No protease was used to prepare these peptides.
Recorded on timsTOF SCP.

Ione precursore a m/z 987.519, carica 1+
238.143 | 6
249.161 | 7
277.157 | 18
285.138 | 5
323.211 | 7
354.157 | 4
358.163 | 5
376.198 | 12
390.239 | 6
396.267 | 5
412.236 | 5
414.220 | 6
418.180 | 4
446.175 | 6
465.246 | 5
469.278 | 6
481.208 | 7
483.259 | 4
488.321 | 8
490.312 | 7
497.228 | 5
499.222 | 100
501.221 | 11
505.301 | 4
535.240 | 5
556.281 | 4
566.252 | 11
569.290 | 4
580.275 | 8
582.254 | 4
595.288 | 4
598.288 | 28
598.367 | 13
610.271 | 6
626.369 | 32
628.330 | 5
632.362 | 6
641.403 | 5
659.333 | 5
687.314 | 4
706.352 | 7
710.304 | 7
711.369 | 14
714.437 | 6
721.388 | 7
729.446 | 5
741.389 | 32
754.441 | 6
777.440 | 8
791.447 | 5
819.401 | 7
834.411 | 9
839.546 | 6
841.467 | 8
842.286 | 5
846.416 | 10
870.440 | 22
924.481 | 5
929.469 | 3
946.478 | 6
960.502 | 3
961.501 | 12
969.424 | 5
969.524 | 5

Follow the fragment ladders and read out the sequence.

The precursor at m/z 987.519 with charge 1+ has a neutral mass of 986.512 Da.

y ladder from the C-terminus, baseline water + proton = 19.018:
y 499.222: +480.204 = a gap of unknown composition
y 598.288: +99.066 = V
y 711.369: +113.081 = L/I
What remains between the final y ion and the whole peptide (MH+)? 276.15 = a gap consistent with L/I + Y

b ions read from the N-terminal end; the starting point is a proton (1.007):
b2 277.157: +276.150 = a gap consistent with L/I + Y
b3 390.239: +113.082 = L/I
b5 626.369: +236.130 = a gap consistent with H + V
b6 741.389: +115.020 = D
b7 870.440: +129.051 = E
MH+ - H2O - last b ion: 99.07 = V

The complement of y 499.222 lies 137.06 from b 626.369: H

Putting the steps together: {276.150}LVHDEV. This is not a full sequence. L is written for L/I.

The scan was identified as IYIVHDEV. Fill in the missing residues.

276.150: IY, 276.147 by calculation
Whole peptide: calculated 986.507 Da, measured 986.512.

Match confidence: very strong
Assignments: y4 = 499.222; y5 = 598.288; y6 = 711.369; b2 = 277.157; b3 = 390.239; b5 = 626.369; b6 = 741.389; b7 = 870.440; y4-18 = 481.208; y5-18 = 580.275; a2 = 249.161; a5 = 598.367; precursor-18 = 969.524; internal IVHD = 465.246